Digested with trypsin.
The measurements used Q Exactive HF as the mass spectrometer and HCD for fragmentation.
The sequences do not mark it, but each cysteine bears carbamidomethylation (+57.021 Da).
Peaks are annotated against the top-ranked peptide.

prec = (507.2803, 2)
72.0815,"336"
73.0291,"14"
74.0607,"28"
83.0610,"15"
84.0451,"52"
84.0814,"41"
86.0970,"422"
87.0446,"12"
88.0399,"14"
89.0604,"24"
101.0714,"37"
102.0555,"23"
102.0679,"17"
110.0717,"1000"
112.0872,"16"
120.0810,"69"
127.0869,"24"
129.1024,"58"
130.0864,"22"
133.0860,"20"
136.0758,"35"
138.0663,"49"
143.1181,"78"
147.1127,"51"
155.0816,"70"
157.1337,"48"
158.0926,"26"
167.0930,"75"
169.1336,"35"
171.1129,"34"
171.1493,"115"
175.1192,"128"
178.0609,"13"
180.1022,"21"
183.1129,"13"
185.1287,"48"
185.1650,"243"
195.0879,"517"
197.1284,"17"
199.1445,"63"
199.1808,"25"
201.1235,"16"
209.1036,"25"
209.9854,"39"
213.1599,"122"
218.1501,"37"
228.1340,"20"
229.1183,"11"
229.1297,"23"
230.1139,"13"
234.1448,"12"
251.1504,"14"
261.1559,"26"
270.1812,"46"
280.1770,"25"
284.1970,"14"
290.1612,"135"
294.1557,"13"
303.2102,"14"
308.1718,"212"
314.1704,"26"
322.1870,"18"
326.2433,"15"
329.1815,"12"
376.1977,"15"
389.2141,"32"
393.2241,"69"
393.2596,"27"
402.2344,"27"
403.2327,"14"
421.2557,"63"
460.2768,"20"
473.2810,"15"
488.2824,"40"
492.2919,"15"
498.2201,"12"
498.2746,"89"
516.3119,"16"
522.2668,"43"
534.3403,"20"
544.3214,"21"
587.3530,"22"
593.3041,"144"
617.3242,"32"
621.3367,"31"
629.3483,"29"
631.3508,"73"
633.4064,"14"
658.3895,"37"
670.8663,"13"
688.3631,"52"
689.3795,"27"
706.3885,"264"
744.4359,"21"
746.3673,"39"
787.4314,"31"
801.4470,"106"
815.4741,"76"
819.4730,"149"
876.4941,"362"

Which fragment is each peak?
Imm-H = 110.0717 | b2 = 195.0879 | Imm-L/I = 86.0970 | y8 = 876.4941 | y6 = 706.3885 | b3 = 308.1718 | y7 = 819.4730 | y5 = 593.3041 | b3-H2O = 290.1612 | y1 = 175.1192 | p-H2O^2+ = 498.2746 | internal GI-CO = 143.1181 | a2 = 167.0930 | y3 = 393.2241 | Imm-F = 120.0810 | b4 = 421.2557 | Imm-E-H2O = 84.0451 | internal IA = 185.1287 | internal IA-CO = 157.1337 | y4 = 522.2668 | internal GI = 171.1129 | b6 = 621.3367 | a4 = 393.2596 | y1-NH3 = 158.0926 | internal IAE = 314.1704 | a3 = 280.1770 | y2-NH3 = 229.1297 | Imm-E = 102.0555 | Imm-R-NH3 = 112.0872 | y3-NH3 = 376.1977 | b5 = 492.2919 | internal GII = 284.1970

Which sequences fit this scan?
#1 HGIIAEFAR [0.99]
Probably mixed in: AGVEAGEIIR, charge 2, m/z 507.78; its peaks: b3 = 228.1340 | y5 = 587.3530 | y6 = 658.3895 | y7 = 787.4314